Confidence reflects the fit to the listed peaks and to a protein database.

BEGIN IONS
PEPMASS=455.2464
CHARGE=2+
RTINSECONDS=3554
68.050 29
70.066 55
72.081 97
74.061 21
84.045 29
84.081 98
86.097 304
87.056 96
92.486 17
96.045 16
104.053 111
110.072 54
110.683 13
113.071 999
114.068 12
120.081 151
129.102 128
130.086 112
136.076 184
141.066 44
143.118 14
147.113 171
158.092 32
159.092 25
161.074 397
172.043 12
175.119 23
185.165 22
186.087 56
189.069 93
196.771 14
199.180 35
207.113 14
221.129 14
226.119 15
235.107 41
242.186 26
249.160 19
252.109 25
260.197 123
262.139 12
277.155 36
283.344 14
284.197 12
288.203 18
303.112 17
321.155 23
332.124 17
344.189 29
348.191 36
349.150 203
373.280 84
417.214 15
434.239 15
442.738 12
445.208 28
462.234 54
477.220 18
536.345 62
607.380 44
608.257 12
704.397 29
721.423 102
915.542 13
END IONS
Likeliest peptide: GMNAYLLK (prob. 0.99)
Modified residues: none
Precursor mass error: -0.8 ppm
Share of listed intensity explained: 53%
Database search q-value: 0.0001
Taxon: Dicentrarchus labrax
Residues the ladder does not order: G1-M2
Fragment ions: 161.074 (a2+), 86.097 (imm L/I), 349.150 (internal NAY), 136.076 (imm Y), 147.113 (y1+), 129.102 (y1-H2O+), 260.197 (y2+), 130.086 (y1-NH3+), 104.053 (imm M), 721.423 (y6+), 84.081 (imm K-NH3), 87.056 (imm N), 189.069 (b2+), 373.280 (y3+), 536.345 (y4+), 462.234 (internal NAYL), 607.380 (y5+), 348.191 (internal AYL), 704.397 (y6-NH3+), 242.186 (y2-H2O+), 303.112 (b3+)

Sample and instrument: The sample was taken from Dicentrarchus labrax. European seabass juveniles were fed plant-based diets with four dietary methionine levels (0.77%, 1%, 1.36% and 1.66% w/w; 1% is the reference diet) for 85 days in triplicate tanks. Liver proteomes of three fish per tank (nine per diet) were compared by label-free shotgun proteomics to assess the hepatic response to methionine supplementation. Conditions of this sample: material: liver; time: 85 days of feeding. The digestion used trypsin. Analysis was carried out on Q Exactive.